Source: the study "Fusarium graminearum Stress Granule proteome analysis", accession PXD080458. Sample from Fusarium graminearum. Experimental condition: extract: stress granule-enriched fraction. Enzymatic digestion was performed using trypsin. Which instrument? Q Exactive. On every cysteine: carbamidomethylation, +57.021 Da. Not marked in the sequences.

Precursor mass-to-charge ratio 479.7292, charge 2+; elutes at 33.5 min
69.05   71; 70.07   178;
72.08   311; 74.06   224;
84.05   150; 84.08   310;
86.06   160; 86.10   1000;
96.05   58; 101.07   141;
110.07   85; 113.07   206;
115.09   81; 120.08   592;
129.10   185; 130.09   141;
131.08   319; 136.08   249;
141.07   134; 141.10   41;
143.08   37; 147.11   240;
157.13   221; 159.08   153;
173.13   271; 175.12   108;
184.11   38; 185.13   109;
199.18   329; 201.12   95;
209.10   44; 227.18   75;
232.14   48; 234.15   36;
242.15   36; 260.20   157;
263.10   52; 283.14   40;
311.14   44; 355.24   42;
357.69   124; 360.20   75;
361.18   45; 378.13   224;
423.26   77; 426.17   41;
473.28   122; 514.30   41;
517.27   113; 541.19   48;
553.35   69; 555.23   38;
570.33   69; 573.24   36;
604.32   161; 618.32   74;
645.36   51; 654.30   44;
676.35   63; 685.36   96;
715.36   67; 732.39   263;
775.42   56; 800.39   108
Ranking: {"GTDDFYIK": "near certain"}
Mods: none
Calculated mass: 957.4444 Da
Error: -0.5 ppm
Intensity explained: 49%
Backbone bonds with an ion: 6 of 7
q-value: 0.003
Protein match: N-acetyltransferase domain-containing protein (FUG_LOCUS431455, A0A2H3H0G8)
Stretches of unproven order: G1-T2
Ion assignments: 74.06 = immonium T; 84.08 = immonium K-NH3; 86.10 = immonium L/I; 120.08 = immonium F; 129.10 = y1-H2O; 130.09 = y1-NH3; 131.08 = a2; 136.08 = immonium Y; 141.07 = b2-H2O; 147.11 = y1; 159.08 = b2; 260.20 = y2; 378.13 = int(DDF); 423.26 = y3; 426.17 = int(DFY); 541.19 = int(DDFY); 570.33 = y4; 685.36 = y5; 800.39 = y6